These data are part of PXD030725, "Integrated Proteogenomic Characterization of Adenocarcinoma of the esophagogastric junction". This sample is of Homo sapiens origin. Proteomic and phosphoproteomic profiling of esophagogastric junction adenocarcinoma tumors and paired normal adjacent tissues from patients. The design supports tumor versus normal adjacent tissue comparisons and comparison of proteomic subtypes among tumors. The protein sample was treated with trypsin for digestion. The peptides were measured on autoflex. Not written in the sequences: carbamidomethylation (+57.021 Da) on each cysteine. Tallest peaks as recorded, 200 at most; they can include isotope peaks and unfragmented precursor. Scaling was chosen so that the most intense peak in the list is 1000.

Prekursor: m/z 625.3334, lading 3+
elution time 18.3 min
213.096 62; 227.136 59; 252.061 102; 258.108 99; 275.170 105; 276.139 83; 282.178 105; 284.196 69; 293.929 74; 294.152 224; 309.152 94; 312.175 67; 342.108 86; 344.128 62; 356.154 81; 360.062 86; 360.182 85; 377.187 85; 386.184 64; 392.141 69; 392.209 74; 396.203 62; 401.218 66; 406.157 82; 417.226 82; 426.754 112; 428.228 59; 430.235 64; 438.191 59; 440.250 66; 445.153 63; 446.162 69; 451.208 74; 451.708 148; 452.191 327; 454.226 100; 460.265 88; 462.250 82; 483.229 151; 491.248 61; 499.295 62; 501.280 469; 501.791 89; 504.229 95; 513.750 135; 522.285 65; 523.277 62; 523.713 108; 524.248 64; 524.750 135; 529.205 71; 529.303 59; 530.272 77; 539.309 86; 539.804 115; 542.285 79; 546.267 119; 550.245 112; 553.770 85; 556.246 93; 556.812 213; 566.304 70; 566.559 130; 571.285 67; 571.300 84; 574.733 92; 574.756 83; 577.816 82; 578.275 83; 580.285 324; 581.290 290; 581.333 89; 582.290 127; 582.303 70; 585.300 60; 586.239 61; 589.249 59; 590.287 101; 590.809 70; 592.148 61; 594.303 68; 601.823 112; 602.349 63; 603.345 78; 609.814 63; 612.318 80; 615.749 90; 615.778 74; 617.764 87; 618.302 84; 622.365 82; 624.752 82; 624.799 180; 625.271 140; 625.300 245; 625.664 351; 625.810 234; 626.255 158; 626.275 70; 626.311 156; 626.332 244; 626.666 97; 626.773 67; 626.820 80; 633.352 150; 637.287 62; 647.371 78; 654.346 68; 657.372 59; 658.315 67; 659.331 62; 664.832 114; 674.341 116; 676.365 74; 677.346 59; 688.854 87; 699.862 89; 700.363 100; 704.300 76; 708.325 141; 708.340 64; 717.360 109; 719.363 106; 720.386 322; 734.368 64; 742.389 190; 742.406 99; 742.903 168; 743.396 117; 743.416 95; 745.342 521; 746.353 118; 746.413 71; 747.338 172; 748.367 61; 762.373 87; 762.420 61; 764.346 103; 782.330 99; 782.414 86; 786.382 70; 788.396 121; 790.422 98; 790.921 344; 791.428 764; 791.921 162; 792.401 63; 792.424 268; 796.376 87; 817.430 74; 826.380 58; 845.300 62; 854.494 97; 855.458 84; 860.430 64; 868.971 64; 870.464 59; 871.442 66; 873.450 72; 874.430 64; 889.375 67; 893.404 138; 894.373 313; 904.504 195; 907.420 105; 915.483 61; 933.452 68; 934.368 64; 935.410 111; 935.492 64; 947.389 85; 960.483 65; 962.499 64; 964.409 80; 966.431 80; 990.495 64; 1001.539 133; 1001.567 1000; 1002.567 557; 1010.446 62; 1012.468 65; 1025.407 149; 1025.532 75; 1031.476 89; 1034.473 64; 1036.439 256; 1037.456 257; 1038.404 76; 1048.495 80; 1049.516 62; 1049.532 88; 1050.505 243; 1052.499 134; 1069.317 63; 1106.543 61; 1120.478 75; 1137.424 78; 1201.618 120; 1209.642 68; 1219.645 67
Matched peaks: 275.170 = y2, 633.352 = y6, 720.386 = y7, 791.428 = y8, 904.504 = y9, 1001.567 = y10, 501.280 = y10^2, 742.406 = y14^2, 790.921 = y15^2, 868.971 = y17^2, 294.152 = b3, 745.342 = b7, 873.450 = b8, 542.285 = b10^2, 577.816 = b11^2, 700.363 = b14^2, 556.812 = y11-NH3^2, 782.414 = y15-NH3^2, 276.139 = b3-H2O, 612.318 = b12-H2O^2, 855.458 = b17-H2O^2, 282.178 = internal-PLA, 386.184 = internal-PCK, 440.250 = internal-PLASA, 452.191 = internal-PPPC, 580.285 = internal-PPPCK, 677.346 = internal-PPPCKP, 742.903 = y14^2 iso1, 792.424 = y8 iso1, 1002.567 = y10 iso1
Proposed peptide: HGVPPPCKPLASASISQK
Estimated confidence: confident, 99%
Chemical formula: C82H136N24O24S
Monoisotopic mass: 1872.9880 Da
Mass error: -5.1 ppm
Matched intensity: 30%
Backbone bonds with an ion: 11 of 17
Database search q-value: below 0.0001
From protein: Tyrosine-protein phosphatase non-receptor type 23 (PTPN23, Q9H3S7)
Position in protein: 1460-1477
Precursor neutral mass: 1872.978 Da
Residues whose order the peaks leave open: G2-V3, P5-C7, A13-S14, I15-S16, Q17-K18